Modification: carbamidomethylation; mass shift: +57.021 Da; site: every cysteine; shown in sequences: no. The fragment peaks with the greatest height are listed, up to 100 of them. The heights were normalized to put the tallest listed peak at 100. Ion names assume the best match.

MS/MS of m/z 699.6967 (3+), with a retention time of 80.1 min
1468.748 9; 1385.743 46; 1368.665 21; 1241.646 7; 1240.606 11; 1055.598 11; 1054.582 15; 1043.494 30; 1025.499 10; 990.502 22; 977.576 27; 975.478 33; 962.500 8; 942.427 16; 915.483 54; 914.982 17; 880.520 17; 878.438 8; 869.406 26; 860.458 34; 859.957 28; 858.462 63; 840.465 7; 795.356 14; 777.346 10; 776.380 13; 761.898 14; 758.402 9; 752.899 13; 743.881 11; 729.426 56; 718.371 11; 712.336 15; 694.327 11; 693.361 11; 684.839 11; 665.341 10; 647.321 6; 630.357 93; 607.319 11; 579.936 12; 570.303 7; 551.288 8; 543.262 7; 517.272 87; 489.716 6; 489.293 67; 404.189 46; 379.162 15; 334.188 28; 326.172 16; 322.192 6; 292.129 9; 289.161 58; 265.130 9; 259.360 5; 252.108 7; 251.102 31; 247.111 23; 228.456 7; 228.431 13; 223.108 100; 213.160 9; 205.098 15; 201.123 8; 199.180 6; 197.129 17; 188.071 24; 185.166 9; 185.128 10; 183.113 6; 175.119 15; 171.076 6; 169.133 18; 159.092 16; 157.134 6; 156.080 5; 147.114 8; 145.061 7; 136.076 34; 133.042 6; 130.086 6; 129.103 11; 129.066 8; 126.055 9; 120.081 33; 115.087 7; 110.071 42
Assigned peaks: 175.119 (y(1)); 289.161 (y(3)); 404.189 (y(4)); 517.272 (y(5)); 630.357 (y(6)); 729.426 (y(7)); 858.462 (y(8)); 1054.582 (y(10)); 1385.743 (y(13)); 761.898 (y(14)++); 859.957 (y(16)++); 251.102 (b(2)); 379.162 (b(3)); 712.336 (b(6)); 1043.494 (b(9)); 1368.665 (b(12)); 684.839 (b(12)++); 840.465 (y(8)-H2O); 752.899 (y(14)-H2O++); 914.982 (y(17)-H2O++); 915.483 (y(17)-NH3++); 694.327 (b(6)-H2O); 223.108 (a(2)); 169.133 (int. PV-CO); 185.166 (int. VL-CO); 197.129 (int. PV); 213.160 (int. VL); 292.129 (int. YQ); 326.172 (int. PVE); 334.188 (int. PVH); 665.341 (int. PVHPSF); 110.071 (H immonium); 120.081 (F immonium); 136.076 (Y immonium); 860.458 (y(16)++ iso1)
Call: SYQPVHPSFPVEVLIDGGR - 0.99
Mods: none
Formula: C96H145N25O28
Theoretical neutral mass: 2096.0691 Da
Matched intensity: 63%
Cleavages seen: 12 of 18
Organism: Rattus norvegicus

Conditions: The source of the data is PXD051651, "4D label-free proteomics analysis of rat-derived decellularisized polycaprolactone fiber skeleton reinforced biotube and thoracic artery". Material from Rattus norvegicus was analysed. The study profiles the proteins in two decellularized rat-derived scaffolds to judge their capacity to induce vascular regeneration as vascular grafts. It compares a decellularized polycaprolactone fiber skeleton reinforced biotube with decellularized thoracic artery using label-free proteomics. Conditions of this sample: material: decellularized polycaprolactone fiber reinforced biotube. The protease used was trypsin. How were the spectra acquired? On Orbitrap Fusion, using HCD.